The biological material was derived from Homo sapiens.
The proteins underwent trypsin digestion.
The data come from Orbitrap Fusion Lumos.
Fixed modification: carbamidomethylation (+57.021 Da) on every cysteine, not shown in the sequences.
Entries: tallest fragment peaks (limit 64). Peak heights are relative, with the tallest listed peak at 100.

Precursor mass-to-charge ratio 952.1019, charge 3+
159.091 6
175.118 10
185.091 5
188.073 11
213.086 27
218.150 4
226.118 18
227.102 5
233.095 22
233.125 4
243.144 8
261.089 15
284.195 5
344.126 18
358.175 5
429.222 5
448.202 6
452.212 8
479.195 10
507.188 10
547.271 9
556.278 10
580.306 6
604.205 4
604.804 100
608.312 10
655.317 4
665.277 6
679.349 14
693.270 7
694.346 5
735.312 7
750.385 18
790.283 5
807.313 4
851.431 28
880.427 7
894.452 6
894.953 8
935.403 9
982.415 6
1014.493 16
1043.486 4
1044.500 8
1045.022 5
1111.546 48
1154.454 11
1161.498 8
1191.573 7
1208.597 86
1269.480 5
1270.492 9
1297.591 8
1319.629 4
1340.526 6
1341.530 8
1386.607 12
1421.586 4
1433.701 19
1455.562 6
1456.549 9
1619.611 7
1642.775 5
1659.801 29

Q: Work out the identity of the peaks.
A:
175.118 y_1 +R
608.312 y_5
679.349 y_6 +A
750.385 y_7 +A
851.431 y_8 +T
1014.493 y_9 +Y
1111.546 y_10 +P
556.278 y_10^2
1208.597 y_11 +P
604.804 y_11^2
1433.701 y_13 +PQ
1659.801 y_15 +PE
894.452 y_16^2 +K
1191.573 y_20^2
1297.591 y_22^2 +PD
261.089 b_2 +ME
604.205 b_5 +PDM
1421.586 b_11
547.271 y_10-18^2
1319.629 y_12-17
1642.775 y_15-17
233.095 a_2
185.091 internal PD-28
213.086 internal PD
226.118 internal PQ
227.102 internal EP
243.144 internal NK
344.126 internal PDM
358.175 internal PPY
429.222 internal WNK
452.212 internal PEPQ
507.188 internal PDMY
693.270 internal PDMYW
807.313 internal PDMYWN
159.091 imm. W
894.953 y_16^2 13C

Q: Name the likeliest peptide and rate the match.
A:
  MEPDMYWNKPEPQPPYTAASAQFR	99%